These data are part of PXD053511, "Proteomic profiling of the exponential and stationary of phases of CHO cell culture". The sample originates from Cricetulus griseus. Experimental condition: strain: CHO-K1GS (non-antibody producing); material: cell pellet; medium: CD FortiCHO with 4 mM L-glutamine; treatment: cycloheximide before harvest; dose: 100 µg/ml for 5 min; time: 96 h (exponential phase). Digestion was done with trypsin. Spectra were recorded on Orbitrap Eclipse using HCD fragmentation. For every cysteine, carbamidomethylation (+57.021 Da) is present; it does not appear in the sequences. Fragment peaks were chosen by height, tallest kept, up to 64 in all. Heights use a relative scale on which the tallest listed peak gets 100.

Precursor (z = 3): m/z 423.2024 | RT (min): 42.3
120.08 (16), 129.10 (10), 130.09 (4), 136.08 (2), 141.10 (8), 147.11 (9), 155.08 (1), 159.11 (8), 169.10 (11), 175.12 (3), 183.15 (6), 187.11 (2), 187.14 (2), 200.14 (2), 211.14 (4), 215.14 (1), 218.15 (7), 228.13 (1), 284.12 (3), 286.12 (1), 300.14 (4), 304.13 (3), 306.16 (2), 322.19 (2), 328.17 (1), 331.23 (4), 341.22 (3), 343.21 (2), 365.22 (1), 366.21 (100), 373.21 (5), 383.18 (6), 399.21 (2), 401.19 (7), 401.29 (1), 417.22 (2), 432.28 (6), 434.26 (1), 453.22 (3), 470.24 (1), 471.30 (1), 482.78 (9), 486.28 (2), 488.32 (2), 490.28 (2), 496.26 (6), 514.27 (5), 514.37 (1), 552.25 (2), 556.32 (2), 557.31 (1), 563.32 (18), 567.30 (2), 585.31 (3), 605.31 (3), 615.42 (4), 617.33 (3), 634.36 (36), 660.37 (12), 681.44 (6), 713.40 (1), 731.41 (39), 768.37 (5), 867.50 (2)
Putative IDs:
  FNTHYDAIMR: very likely, 90%
PTMs: none | Precursor mass error: +3.0 ppm | Precursor neutral mass: 1266.585 Da | Order not shown by the fragments: F1-T3, A7-I8
Identified fragments: 175.12 (y1) | 306.16 (y2) | 490.28 (y4) | 605.31 (y5) | 768.37 (y6) | 453.22 (y7 2+) | 552.25 (y9-NH3 2+) | 120.08 (imm. F) | 136.08 (imm. Y)
Probable co-eluting peptide: IPAMTIAK (2+, m/z 422.75): 147.11 (y1) | 211.14 (b2) | 218.15 (y2) | 331.23 (y3) | 432.28 (y4) | 514.27 (b5) | 563.32 (y5) | 634.36 (y6) | 731.41 (y7)